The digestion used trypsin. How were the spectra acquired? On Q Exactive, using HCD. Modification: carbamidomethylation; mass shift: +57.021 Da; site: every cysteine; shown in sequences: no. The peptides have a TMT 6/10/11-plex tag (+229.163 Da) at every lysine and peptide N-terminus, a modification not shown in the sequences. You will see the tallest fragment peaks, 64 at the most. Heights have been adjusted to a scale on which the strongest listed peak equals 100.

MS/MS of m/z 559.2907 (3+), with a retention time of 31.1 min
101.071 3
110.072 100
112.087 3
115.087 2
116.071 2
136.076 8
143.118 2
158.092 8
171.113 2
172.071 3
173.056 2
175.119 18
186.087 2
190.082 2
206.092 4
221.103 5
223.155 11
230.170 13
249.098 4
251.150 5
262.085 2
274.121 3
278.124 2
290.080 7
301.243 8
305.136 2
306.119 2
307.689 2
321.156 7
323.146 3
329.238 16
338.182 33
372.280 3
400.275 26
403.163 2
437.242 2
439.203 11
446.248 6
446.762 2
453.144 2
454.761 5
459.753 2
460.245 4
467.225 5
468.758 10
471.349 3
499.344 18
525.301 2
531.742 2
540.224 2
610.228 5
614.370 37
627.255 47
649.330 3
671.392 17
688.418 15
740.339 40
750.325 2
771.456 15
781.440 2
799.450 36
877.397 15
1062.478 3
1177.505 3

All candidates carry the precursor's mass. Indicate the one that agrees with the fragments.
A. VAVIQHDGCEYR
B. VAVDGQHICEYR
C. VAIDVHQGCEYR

Candidate B.

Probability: 0.90
Assigned peaks: 110.072 immonium H | 627.255 y4 | 740.339 y5 | 614.370 b4 | 799.450 b6 | 338.182 y2 | 400.275 b2 | 499.344 b3 | 175.119 y1 | 671.392 b5 | 329.238 b1 | 877.397 y6 | 771.456 a6 | 230.170 cleaved tag | 223.155 HI-CO internal | 439.203 y6^2 | 468.758 b7^2 | 136.076 immonium Y | 301.243 a1 | 158.092 y1-NH3 | 321.156 y2-NH3 | 290.080 CE internal | 251.150 HI internal | 467.225 y3 | 610.228 y4-NH3 | 460.245 b7-NH3^2 | 101.071 immonium Q | 471.349 a3 | 1062.478 y8 | 1177.505 y9 | 323.146 GQH internal | 372.280 a2 | 112.087 immonium R-NH3 | 274.121 IC internal | 143.118 AV-CO internal | 403.163 ICE internal | 262.085 CE-CO internal | 453.144 CEY internal | 173.056 DG internal | 459.753 b7-H2O^2 | 531.742 y8^2 | 186.087 GQ internal | 781.440 b6-H2O | 525.301 b8^2 | 171.113 AV internal | 540.224 HICE internal